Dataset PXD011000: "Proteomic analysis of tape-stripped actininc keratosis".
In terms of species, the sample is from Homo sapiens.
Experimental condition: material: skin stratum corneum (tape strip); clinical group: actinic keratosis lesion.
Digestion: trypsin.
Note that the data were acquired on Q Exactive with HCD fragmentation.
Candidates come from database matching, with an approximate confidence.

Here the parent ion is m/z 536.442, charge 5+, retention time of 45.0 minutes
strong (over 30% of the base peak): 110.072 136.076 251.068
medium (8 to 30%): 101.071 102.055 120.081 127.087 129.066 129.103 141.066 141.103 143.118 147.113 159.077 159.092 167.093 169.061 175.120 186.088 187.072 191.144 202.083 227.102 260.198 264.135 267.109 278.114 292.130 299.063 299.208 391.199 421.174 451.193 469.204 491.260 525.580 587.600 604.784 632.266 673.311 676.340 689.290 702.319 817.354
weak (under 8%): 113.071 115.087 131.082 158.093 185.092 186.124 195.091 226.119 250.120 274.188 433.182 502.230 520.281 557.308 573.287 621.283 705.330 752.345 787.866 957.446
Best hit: HETTYGQTGEATGHGH[Carbamidomethyl]SGHGQSTQR (60%); or HETTYGQTGEATGH[Carbamidomethyl]GHSGHGQSTQR (5%); or HETTYGQTGEATGHGHSGH[Carbamidomethyl]GQSTQR (5%)
Peak assignments (best match): [(101.071, "imm Q"), (102.055, "imm E"), (110.072, "imm H"), (131.082, "internal-TG-28"), (136.076, "imm Y"), (141.066, "internal-TG-18"), (158.093, "y1-17"), (159.077, "internal-TG"), (169.061, "internal-GE-18"), (175.120, "y1"), (186.088, "internal-GQ"), (187.072, "internal-GE"), (267.109, "b2"), (451.193, "b4-18"), (469.204, "b4"), (491.260, "y4"), (525.580, "y15^3"), (587.600, "y17^3"), (604.784, "y11^2"), (621.283, "y18^3"), (632.266, "b5"), (673.311, "y12^2"), (676.340, "y6"), (689.290, "b6"), (752.345, "y14^2"), (787.866, "y15^2"), (817.354, "b7"), (957.446, "y9")]